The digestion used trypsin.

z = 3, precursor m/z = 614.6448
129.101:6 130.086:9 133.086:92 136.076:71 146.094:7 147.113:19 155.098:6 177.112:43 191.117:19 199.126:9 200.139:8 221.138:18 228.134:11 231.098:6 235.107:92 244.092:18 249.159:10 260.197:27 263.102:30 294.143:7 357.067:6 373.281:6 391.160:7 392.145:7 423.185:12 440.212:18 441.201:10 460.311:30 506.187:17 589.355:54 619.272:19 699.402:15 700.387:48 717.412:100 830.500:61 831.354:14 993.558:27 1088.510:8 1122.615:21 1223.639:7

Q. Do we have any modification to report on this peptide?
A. No.

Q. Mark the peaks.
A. y1-18 at 129.101; y1-17 at 130.086; Imm-Y at 136.076; y1 at 147.113; internal NL-28 at 200.139; internal NL at 228.134; internal TE at 231.098; a2 at 235.107; internal EN at 244.092; y2 at 260.197; b2 at 263.102; y3 at 373.281; internal FEN at 391.160; b3 at 392.145; y4 at 460.311; b4 at 506.187; y5 at 589.355; b5 at 619.272; y6-18 at 699.402; y6-17 at 700.387; y6 at 717.412; y7 at 830.500; b7-18 at 831.354; y8 at 993.558; y9 at 1122.615; y10 at 1223.639

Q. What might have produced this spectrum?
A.
- DFENLTEYLQESLLK (confidence 99%)

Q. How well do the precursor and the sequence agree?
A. The mass error is +1.7 ppm, as the calculated m/z is 614.6438.